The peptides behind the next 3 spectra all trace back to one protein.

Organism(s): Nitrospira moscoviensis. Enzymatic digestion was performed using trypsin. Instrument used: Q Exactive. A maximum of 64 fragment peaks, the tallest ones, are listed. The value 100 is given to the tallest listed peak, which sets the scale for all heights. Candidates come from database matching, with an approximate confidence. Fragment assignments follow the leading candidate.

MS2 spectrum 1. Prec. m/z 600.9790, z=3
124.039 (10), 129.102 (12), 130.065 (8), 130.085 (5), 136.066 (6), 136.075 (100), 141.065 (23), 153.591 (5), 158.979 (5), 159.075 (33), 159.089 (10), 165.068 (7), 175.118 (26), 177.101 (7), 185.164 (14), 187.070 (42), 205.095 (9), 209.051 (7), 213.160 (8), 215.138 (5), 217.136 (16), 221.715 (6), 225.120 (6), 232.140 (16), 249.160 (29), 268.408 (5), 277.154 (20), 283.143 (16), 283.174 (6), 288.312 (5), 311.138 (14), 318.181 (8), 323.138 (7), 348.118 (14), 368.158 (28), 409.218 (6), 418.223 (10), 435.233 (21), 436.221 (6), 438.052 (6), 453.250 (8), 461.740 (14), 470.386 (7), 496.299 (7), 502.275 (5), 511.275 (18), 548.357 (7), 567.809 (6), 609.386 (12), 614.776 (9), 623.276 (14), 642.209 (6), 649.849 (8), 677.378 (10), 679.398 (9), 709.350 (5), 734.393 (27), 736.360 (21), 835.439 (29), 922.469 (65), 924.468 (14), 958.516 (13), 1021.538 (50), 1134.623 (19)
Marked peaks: 175.118 y1, 435.233 y3, 677.378 y6, 734.393 y7, 835.439 y8, 418.223 y8^2, 922.469 y9, 461.740 y9^2, 1021.538 y10, 511.275 y10^2, 1134.623 y11, 567.809 y11^2, 187.070 b2, 409.218 y8-18^2, 159.075 a2, 177.101 int GF-28, 185.164 int IV-28, 205.095 int GF, 213.160 int IV, 249.160 int YI-28, 277.154 int YI, 283.143 int FY-28, 283.174 int GKP, 311.138 int FY, 318.181 int LGF, 368.158 int GFY, 136.075 immonium Y
Suggested sequence: GELGFYIVSTGGGKPYR, 99%

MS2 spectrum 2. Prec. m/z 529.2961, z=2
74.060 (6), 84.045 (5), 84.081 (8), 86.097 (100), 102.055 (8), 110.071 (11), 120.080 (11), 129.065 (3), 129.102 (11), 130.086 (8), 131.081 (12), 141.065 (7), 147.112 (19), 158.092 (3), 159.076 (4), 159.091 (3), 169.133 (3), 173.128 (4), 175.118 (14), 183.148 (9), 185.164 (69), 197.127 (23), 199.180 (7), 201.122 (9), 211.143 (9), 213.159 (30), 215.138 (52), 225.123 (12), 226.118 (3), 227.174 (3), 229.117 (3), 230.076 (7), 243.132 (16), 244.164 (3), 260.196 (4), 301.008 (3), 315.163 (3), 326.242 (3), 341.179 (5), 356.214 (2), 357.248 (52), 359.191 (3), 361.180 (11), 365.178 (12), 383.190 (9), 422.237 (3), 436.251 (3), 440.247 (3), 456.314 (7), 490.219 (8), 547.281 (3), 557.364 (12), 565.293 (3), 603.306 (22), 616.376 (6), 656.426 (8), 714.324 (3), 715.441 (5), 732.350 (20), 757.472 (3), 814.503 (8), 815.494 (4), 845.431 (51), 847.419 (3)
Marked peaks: 175.118 y1, 361.180 y3, 490.219 y4, 603.306 y5, 732.350 y6, 845.431 y7, 213.159 b2, 326.242 b3, 158.092 y1-17, 185.164 a2, 199.180 int IL-28, 227.174 int IL, 356.214 int ILE, 84.045 immonium E-18, 86.097 immonium L/I, 102.055 immonium E
Suggested sequence: VILELEGER, 99%
Apparently also in the isolation window: ELGTVTVPIK (2+), giving 147.112 y1, 243.132 b2, 260.196 y2, 357.248 y3, 456.314 y4, 557.364 y5, 656.426 y6, 814.503 y8

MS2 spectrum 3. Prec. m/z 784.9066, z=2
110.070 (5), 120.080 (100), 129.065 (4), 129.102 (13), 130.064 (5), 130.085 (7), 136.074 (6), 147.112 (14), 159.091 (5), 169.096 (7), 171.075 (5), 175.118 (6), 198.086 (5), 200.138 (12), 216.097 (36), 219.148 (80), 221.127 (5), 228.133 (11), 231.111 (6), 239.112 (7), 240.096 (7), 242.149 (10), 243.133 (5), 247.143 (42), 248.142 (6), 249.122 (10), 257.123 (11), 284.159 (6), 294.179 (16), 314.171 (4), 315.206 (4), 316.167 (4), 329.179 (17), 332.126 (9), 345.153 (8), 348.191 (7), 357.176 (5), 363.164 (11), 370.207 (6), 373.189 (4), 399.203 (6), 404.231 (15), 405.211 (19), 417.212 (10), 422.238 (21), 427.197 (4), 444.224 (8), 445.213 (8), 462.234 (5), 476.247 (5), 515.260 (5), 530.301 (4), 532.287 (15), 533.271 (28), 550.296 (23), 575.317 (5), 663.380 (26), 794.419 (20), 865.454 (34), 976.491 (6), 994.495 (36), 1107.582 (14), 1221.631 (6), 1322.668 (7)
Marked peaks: 147.112 y1, 294.179 y2, 422.238 y3, 550.296 y4, 663.380 y5, 794.419 y6, 865.454 y7, 994.495 y8, 1107.582 y9, 1221.631 y10, 1322.668 y11, 247.143 b2, 348.191 b3, 462.234 b4, 575.317 b5, 129.102 y1-18, 130.085 y1-17, 405.211 y3-17, 532.287 y4-18, 533.271 y4-17, 976.491 y8-18, 444.224 b4-18, 219.148 a2, 198.086 int TN-18, 200.138 int NL-28, 216.097 int TN, 221.127 int FT-28, 228.133 int NL, 231.111 int FT-18, 242.149 int IQ, 243.133 int LE, 249.122 int FT, 257.123 int QQ, 314.171 int LEA, 316.167 int AMI, 329.179 int TNL, 332.126 int EAM, 345.153 int FTN-18, 357.176 int NLE, 363.164 int FTN, 370.207 int IQQ, 373.189 int MIQ, 445.213 int LEAM, 476.247 int FTNL, 120.080 immonium F
Suggested sequence: VFTNLEAMIQQFK, 99%

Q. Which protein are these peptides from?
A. NADH-quinone oxidoreductase subunit D (nuoD, A0A0K2G6W7).

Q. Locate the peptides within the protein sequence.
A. VILELEGER (48-56), VFTNLEAMIQQFK (322-334), GELGFYIVSTGGGKPYR (356-372).

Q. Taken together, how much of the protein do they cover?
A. That is 39 of 414 residues, so 9%.